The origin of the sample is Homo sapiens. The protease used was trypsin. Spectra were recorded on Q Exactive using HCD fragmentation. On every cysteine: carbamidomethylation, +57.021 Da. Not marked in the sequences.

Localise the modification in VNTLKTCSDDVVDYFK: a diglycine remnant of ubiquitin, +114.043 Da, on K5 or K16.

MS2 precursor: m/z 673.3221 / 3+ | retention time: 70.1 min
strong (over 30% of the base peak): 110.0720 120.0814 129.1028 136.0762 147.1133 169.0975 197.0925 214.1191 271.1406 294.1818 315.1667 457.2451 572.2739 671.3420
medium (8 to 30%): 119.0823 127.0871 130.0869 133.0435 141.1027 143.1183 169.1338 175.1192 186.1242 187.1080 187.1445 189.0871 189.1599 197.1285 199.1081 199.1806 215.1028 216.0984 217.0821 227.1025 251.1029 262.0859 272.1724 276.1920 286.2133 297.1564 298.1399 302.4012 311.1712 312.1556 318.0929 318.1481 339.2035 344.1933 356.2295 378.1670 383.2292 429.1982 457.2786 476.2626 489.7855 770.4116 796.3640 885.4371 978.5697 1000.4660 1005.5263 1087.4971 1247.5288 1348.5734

K5 carries the modification: VNTLK(gg)TCSDDVVDYFK. y2 at 294.1818, y3 at 457.2451 and y5 at 671.3420 can be explained by K5 but not by K16.

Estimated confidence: 99%
Ion assignments:
imm. F 120.0814
y1-H2O 129.1028
y1-NH3 130.0869
imm. C(cam) 133.0435
imm. Y 136.0762
y1 147.1133
a2 186.1242
int DV-CO 187.1080
b2-NH3 197.0925
b2 214.1191
int DV 215.1028
int NT 216.0984
int TC 262.0859
y2 294.1818
b3-H2O 297.1564
b3-NH3 298.1399
b3 315.1667
int SDD 318.0929
int K(gg)T 344.1933
int LK(gg) 356.2295
int VDY 378.1670
int DDVV 429.1982
y3 457.2451
int TLK(gg) 457.2786
y4 572.2739
y5 671.3420
y6 770.4116
y7 885.4371
y8 1000.4660
y9 1087.4971
y10 1247.5288
y11 1348.5734